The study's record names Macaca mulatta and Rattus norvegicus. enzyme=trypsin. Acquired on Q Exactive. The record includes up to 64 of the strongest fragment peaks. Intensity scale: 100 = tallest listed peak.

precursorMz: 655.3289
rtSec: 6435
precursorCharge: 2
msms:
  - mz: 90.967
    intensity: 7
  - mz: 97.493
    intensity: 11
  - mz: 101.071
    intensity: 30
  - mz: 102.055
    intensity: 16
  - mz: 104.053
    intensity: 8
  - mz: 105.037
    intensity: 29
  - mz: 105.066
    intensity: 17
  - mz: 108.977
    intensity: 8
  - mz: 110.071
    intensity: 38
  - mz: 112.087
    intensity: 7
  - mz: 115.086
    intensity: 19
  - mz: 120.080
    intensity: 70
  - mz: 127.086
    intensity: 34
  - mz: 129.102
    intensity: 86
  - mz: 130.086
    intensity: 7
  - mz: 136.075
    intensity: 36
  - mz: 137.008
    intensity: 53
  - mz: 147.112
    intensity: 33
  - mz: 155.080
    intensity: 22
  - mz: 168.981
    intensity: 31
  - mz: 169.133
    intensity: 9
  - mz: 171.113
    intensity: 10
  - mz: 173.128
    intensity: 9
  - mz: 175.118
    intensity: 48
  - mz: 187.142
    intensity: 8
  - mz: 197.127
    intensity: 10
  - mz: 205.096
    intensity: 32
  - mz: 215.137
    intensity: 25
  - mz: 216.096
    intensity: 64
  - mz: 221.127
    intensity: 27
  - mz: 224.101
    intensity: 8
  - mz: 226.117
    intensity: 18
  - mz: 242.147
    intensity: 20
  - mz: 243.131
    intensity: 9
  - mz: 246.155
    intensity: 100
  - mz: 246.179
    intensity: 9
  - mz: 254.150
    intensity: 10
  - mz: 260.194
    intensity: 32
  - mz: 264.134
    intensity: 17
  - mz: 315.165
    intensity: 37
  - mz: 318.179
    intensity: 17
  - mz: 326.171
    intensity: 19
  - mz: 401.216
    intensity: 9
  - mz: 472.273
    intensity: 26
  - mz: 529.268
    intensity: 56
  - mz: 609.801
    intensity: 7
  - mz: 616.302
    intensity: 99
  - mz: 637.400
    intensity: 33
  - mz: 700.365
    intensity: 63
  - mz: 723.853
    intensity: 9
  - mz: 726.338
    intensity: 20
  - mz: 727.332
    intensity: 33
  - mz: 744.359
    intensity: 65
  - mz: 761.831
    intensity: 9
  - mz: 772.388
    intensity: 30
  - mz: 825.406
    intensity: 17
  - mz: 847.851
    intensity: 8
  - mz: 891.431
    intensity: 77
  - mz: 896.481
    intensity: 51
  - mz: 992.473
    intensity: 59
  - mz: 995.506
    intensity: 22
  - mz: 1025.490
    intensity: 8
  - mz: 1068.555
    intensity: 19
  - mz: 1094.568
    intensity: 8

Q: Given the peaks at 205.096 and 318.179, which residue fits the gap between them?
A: Between the peaks lies a gap of 113.083, matching leucine or isoleucine (L/I), for which the residue mass is 113.084.

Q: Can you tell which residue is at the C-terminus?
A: The residue is arginine (R).

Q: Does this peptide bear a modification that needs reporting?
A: None.

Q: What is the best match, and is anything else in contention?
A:
1. FGLTFQSPADAR (99%)

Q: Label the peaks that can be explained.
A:
- 101.071: imm Q
- 112.087: imm R-NH3
- 120.080: imm F
- 175.118: y1
- 205.096: b2
- 246.155: y2
- 318.179: b3
- 401.216: b4-H2O
- 529.268: y5
- 616.302: y6
- 727.332: y7-NH3
- 744.359: y7
- 891.431: y8
- 992.473: y9

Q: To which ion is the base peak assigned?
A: Peak m/z 246.155 -> y2: the last 2 residues (AR), charge 1+.

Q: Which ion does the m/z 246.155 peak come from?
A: m/z 246.155 is assigned as y2, that is, the last 2 residues (AR), charge 1+.

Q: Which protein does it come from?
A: Sprouty-related, EVH1 domain-containing protein 2 (Spred2, Q3C2P8, Rattus norvegicus), residues 98 to 109 (not unique: other genes encoding it, 5).